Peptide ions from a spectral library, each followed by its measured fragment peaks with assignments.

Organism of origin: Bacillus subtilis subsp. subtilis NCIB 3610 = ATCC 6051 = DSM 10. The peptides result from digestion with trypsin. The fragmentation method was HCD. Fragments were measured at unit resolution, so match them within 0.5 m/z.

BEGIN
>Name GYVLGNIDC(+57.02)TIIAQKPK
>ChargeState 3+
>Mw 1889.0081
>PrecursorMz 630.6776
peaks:
(221.10 : 96) b2
(226.14 : 18) y2-H2O
(228.12 : 18)
(240.14 : 17)
(242.15 : 26)
(243.08 : 28)
(244.23 : 53) y2
(257.15 : 19)
(265.04 : 22)
(266.11 : 21)
(275.19 : 29)
(285.15 : 38)
(320.15 : 73) b3
(343.04 : 20)
(354.13 : 18) y3-H2O
(356.20 : 16)
(370.24 : 16)
(372.19 : 39) y3
(373.19 : 18)
(389.06 : 40)
(484.21 : 23)
(500.13 : 20) y4
(571.29 : 54) y5
(588.22 : 16)
(613.21 : 24)
(643.82 : 21) y11++
(684.32 : 50) y6
(701.03 : 17) y12++
(721.05 : 17)
(729.57 : 100) y13++
(786.14 : 87) y14++
(797.40 : 19) y7
(835.26 : 15)
(835.91 : 18) y15++
(898.50 : 14) y8
(966.46 : 27)
(967.48 : 40)
(968.56 : 15)
(1058.55 : 23) y9
(1173.65 : 45) y10
END
Est. probability: 99%

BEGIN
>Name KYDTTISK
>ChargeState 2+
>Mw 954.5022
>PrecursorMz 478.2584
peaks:
(216.19 : 20)
(229.12 : 9)
(234.07 : 63) y2
(247.19 : 18)
(249.16 : 11)
(275.06 : 10) b2-NH3
(290.28 : 12)
(291.26 : 12)
(292.26 : 28)
(300.13 : 11)
(316.09 : 12)
(321.20 : 13)
(347.17 : 15) y3
(375.17 : 9)
(389.70 : 13)
(407.06 : 13) b3
(413.22 : 13)
(431.14 : 12) y4-NH3
(443.07 : 22)
(448.17 : 15) y4
(456.50 : 12)
(460.11 : 24)
(461.12 : 37)
(463.08 : 13)
(469.18 : 9) parent-H2O++
(469.78 : 100)
(472.78 : 9)
(536.09 : 14)
(542.26 : 9)
(549.15 : 26) y5
(550.18 : 13)
(576.17 : 11)
(609.09 : 11) b5
(664.23 : 66) y6
(665.26 : 11) y6 isotope
(685.24 : 9)
(722.32 : 11) b6
(809.29 : 16) b7
(827.40 : 97) y7
(828.44 : 35) y7 isotope
END
Est. probability: 99%

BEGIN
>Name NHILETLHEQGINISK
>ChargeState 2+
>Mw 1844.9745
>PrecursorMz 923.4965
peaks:
(234.12 : 10) y2 or b2-H2O
(235.13 : 32) b2-NH3
(252.09 : 53) b2
(262.15 : 19)
(306.16 : 20)
(307.18 : 10)
(330.15 : 11) y3-NH3
(331.16 : 17)
(334.16 : 71)
(335.12 : 45)
(348.14 : 10) b3-NH3
(365.19 : 34) b3
(372.22 : 17)
(373.16 : 26)
(384.28 : 11)
(390.15 : 24)
(391.18 : 12)
(444.21 : 20) y4-NH3
(445.21 : 10)
(447.14 : 21)
(448.20 : 24)
(460.13 : 10) b4-H2O
(461.22 : 14) y4 or b4-NH3
(477.18 : 100)
(478.18 : 70)
(517.19 : 25)
(518.30 : 10)
(535.24 : 13)
(590.20 : 52) b5-NH3
(591.24 : 59)
(750.75 : 14)
(760.17 : 10)
(777.27 : 22)
(778.28 : 21)
(902.17 : 10)
(906.46 : 37)
(915.51 : 25)
(925.61 : 44)
(1026.03 : 12)
(1139.16 : 14)
END
Est. probability: 99%